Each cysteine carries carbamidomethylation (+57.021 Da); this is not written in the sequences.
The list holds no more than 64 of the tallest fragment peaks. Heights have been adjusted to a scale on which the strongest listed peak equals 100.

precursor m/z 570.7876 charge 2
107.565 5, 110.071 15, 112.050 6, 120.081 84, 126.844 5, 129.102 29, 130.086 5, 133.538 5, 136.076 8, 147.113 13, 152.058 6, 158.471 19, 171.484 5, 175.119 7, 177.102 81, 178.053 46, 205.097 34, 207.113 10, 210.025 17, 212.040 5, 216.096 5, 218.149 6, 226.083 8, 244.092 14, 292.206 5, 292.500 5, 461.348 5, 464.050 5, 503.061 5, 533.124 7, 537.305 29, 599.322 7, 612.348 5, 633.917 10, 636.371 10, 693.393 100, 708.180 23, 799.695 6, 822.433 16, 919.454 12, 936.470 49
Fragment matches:
y1 +K 147.113
y2 +A 218.149
y5 +FTA 537.305
y6 +V 636.371
y7 +G 693.393
y8 +E 822.433
y9 +N 936.470
b2 +GF 205.097
y1-H2O 129.102
y1-NH3 130.086
y9-NH3 919.454
a2 177.102
int. NE-CO 216.096
int. NE-H2O 226.083
int. NE 244.092
imm F 120.081
First choice: GFNEGVFTAAK
Certainty: confident
Elemental formula: C52H77N13O16; Theoretical neutral mass: 1139.5611 Da; Share of listed intensity explained: 67%; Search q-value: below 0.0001; Taxon: Escherichia coli; Measured neutral mass: 1139.561 Da

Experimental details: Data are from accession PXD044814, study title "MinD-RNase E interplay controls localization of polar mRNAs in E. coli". The sample is from Escherichia coli. The sample: strain: chi1488 (minicell-producing); material: minicells (cell poles); extract: anti-GFP pull-down of MS2-GFP-bound RNA, on-bead tryptic digest. Enzyme: trypsin. The spectra were recorded on Q Exactive Plus. Processing: isotope clusters collapsed and converted to charge 1; other peaks left as measured.